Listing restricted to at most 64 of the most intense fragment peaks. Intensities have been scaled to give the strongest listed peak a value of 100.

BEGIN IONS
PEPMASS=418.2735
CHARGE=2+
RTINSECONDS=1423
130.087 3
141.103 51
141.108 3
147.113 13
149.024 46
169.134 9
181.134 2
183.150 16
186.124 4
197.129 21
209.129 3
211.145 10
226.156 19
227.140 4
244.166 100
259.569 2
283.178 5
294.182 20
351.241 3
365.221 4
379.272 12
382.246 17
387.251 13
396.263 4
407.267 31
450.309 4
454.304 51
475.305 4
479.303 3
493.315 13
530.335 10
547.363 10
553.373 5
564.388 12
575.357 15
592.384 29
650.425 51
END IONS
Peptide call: [+57.0215]-KPVPIPK
Chance of being right: 0.80
Alternatives: K[+57.0215]PVPIPK (0.10)
Too few site-determining ions to place the modification firmly.
Peak assignments for the leading candidate: [(147.11, "y(1) +K"), (244.17, "y(2) +P"), (454.30, "y(4) +PI"), (553.37, "y(5) +V"), (650.43, "y(6) +P"), (186.12, "b(1) +[+57.0215]-K"), (283.18, "b(2) +P"), (382.25, "b(3) +V"), (479.30, "b(4) +P"), (592.38, "b(5) +I"), (130.09, "y(1)-NH3"), (226.16, "y(2)-H2O"), (227.14, "y(2)-NH3"), (365.22, "b(3)-NH3"), (575.36, "b(5)-NH3"), (564.39, "a(5)"), (169.13, "int. PV-CO"), (183.15, "int. PI-CO"), (197.13, "int. PV"), (211.15, "int. PI"), (294.18, "int. PVP"), (407.27, "int. PVPI")]

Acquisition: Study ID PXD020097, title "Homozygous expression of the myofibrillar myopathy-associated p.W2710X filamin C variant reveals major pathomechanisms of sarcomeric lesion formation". The sample was sourced from Mus musculus. Cleavage enzyme: trypsin. Instrument for these spectra: Q Exactive.